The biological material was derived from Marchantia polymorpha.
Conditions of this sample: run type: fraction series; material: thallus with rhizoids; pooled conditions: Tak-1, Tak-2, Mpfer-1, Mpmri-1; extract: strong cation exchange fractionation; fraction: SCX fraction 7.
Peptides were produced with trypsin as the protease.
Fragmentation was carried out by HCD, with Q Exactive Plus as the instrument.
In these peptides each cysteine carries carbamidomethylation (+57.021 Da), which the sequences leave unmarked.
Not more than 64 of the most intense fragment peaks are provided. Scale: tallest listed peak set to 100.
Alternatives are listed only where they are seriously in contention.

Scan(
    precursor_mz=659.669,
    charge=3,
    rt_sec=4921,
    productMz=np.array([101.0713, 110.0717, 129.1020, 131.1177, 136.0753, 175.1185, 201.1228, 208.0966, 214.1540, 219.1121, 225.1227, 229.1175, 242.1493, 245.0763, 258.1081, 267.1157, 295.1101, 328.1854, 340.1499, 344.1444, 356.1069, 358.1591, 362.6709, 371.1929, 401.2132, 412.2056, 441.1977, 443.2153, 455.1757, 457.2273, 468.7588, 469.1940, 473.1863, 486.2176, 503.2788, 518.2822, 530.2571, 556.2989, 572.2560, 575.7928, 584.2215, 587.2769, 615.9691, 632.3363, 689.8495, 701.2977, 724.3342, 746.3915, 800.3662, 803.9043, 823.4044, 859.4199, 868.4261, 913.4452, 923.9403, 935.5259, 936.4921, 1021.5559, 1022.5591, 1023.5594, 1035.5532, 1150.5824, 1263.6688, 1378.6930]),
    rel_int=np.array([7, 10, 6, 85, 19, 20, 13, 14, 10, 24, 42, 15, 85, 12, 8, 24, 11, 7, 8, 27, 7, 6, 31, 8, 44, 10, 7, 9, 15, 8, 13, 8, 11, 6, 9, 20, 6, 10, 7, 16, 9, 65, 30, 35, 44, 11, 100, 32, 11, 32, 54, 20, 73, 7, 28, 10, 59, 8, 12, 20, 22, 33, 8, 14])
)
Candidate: LQEDLDLDVLVHGEPER
P(correct): 0.99
Competing matches: none close
Chemical formula: C85H137N23O31 | Calculated mass: 1975.9851 Da | Intensity explained: 74% | Cleavages seen: 14 of 16 | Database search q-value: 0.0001 | Neutral mass: 1975.985 Da
Interpreted peaks:
101.0713,immonium Q
110.0717,immonium H
175.1185,y1+
201.1228,DL-CO internal
214.1540,a2+
225.1227,b2-NH3+
229.1175,DL internal
242.1493,b2+
245.0763,ED internal
258.1081,QE internal
328.1854,LDV internal
340.1499,EDL-H2O internal
344.1444,DLD internal
358.1591,EDL internal
362.6709,y6++
371.1929,b3+
401.2132,y3+
412.2056,y7++
443.2153,DLDV internal
457.2273,DLDL internal
469.1940,b4-NH3+
473.1863,EDLD internal
486.2176,b4+
518.2822,y9++
530.2571,y4+
575.7928,y10++
587.2769,y5+
632.3363,y11++
689.8495,y12++
724.3342,y6+
746.3915,y13++
803.9043,y14++
823.4044,y7+
859.4199,y15-H2O++
868.4261,y15++
923.9403,y16-NH3++
936.4921,y8+
1035.5532,y9+
1150.5824,y10+
1263.6688,y11+
1378.6930,y12+